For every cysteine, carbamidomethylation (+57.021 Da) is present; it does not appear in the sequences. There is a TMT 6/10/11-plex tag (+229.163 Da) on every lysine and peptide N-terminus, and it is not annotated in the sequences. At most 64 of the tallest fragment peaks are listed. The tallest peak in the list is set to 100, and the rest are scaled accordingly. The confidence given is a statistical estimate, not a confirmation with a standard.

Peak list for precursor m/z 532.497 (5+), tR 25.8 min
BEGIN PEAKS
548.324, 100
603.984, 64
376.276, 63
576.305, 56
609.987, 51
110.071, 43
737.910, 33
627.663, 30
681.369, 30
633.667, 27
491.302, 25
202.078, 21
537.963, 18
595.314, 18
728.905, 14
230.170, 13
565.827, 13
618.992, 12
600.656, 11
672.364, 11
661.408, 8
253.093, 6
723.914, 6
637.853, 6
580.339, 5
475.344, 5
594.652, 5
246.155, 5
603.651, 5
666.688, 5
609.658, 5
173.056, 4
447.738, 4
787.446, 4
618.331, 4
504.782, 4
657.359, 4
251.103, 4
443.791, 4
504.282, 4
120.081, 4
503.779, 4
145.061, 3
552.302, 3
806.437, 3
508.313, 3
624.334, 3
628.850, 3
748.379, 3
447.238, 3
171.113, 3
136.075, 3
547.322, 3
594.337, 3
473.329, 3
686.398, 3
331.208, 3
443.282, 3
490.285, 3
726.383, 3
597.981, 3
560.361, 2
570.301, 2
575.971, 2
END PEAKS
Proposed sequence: KEGIEN[Deamidated]GSSIHDTAVIGDK
P(correct): 0.99
Modified residues: deamidation on N6; Monoisotopic mass: 2657.4481 Da; Share of listed intensity explained: 68%; Cleavages seen: 15 of 18; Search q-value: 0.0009; Source protein: UDP-3-O-acylglucosamine N-acyltransferase (lpxD, A0A0N0ZV52); Location: 98-116; Precursor neutral mass: 2657.449 Da; Order not fixed by the main ion series: K1-I4
Assignments:
* 110.071 = H immonium
* 145.061 = internal GS
* 171.113 = internal GI
* 173.056 = internal N[Deamidated]G
* 230.170 = cleaved tag
* 246.155 = y2^2+
* 253.093 = internal HD
* 331.208 = y4^2+
* 376.276 = y1
* 443.791 = b4^2+
* 491.302 = y2
* 508.313 = b5^2+
* 537.963 = b11^3+
* 548.324 = y3
* 565.827 = b6^2+
* 576.305 = b12^3+
* 594.337 = b7^2+
* 609.987 = b13^3+
* 628.850 = b8-18^2+
* 633.667 = b14^3+
* 637.853 = b8^2+
* 661.408 = y4
* 666.688 = b15^3+
* 672.364 = b9-18^2+
* 681.369 = b9^2+
* 728.905 = b10-18^2+
* 737.910 = b10^2+
* 806.437 = b11^2+

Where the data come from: The material is from Chryseobacterium sp. P567. Recorded for this sample: strain: WX1; material: cells; time: 24 h; medium: doxycycline degradation medium. Protease for the digest: trypsin. Acquired on Orbitrap Exploris 480 with HCD.